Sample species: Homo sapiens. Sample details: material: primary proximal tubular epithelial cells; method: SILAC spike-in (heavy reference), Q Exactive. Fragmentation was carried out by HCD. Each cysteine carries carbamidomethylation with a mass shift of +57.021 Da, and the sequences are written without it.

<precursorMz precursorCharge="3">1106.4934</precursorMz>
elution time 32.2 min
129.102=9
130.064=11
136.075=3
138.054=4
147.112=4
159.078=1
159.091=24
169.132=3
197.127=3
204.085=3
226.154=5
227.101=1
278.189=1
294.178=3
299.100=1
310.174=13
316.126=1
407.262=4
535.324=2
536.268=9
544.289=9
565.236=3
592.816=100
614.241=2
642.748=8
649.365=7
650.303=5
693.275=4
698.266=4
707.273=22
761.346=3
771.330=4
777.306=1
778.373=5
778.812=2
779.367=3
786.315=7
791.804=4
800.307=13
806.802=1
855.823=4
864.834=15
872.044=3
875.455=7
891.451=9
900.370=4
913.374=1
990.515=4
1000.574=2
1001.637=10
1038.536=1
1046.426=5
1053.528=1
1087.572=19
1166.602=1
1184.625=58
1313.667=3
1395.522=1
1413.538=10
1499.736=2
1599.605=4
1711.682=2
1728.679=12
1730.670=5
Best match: (carb)-DAKKPEDWDEEMDGEWEPPVIQNPEYK 0.90
PTMs: carbamylation on the N-terminus; Precursor error: +2.3 ppm; Intensity explained: 61%; Cleavages seen: 10 of 26; Species: Homo sapiens; Measured neutral mass: 3316.458 Da
Peak identities:
y10 2+: 592.816
y10: 1184.625
imm. W: 159.091
y9: 1087.572
y2: 310.174
y4: 536.268
y1-H2O: 129.102
y7: 891.451
y9 2+: 544.289
internal PPVIQN: 649.365
y6: 778.373
internal KP: 226.154
internal PPVI: 407.262
y8: 990.515
y1: 147.112
y11: 1313.667
internal PPV: 294.178
y6-NH3: 761.346
imm. Y: 136.075
internal PV: 197.127
internal PV-CO: 169.132
internal PPVIQ: 535.324
y12: 1499.736
internal EW: 316.126
internal PE: 227.101